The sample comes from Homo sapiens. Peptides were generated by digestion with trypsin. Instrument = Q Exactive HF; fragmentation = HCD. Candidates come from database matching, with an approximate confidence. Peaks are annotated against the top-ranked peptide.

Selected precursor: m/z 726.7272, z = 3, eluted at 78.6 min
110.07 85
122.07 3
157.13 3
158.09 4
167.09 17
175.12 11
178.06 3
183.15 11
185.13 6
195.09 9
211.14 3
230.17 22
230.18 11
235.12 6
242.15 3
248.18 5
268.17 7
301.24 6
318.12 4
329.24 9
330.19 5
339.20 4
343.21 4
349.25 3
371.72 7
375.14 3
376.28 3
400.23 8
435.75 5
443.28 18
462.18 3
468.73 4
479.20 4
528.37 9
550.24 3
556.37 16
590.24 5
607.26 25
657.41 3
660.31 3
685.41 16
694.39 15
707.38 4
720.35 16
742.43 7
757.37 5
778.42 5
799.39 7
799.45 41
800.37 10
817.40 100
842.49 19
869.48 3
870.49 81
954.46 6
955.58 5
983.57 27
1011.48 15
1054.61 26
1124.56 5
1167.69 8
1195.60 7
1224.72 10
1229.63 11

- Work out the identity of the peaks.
  - 110.07: imm H
- 157.13: internal AI-CO
- 158.09: y1-NH3+
- 167.09: internal GH-CO
- 175.12: y1+
- 183.15: internal PL-CO
- 185.13: internal AI
- 195.09: internal GH
- 211.14: internal PL
- 230.17: intact tag
- 235.12: internal HP
- 242.15: internal GAI
- 268.17: internal PLG
- 301.24: a1+
- 318.12: y2-NH3+
- 329.24: b1+
- 339.20: internal PLGA
- 375.14: y3-NH3+
- 443.28: b2+
- 462.18: y4-NH3+
- 468.73: y9-H2O++
- 479.20: y4+
- 528.37: a3+
- 550.24: y5+
- 556.37: b3+
- 590.24: y6-NH3+
- 607.26: y6+
- 657.41: a4+
- 685.41: b4+
- 720.35: y7+
- 742.43: b5+
- 799.39: y8-H2O+
- 799.45: b6+
- 800.37: y8-NH3+
- 817.40: y8+
- 842.49: a7+
- 870.49: b7+
- 954.46: y9+
- 955.58: a8+
- 983.57: b8+
- 1011.48: y10+
- 1054.61: b9+
- 1124.56: y11+
- 1167.69: b10+
- 1195.60: y12+
- 1224.72: b11+

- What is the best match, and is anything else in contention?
  (tmt)-VNIEGGAIALGHPLGASGC(cam)R
Estimated confidence: 99%

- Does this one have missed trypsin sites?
  The peptide contains none.

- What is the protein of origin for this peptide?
  Acetyl-CoA acetyltransferase, cytosolic (ACAT2, Q9BWD1), residues 342 to 361.

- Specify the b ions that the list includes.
  b1, b2, b3, b4, b5, b6, b7, b8, b9, b10 and b11.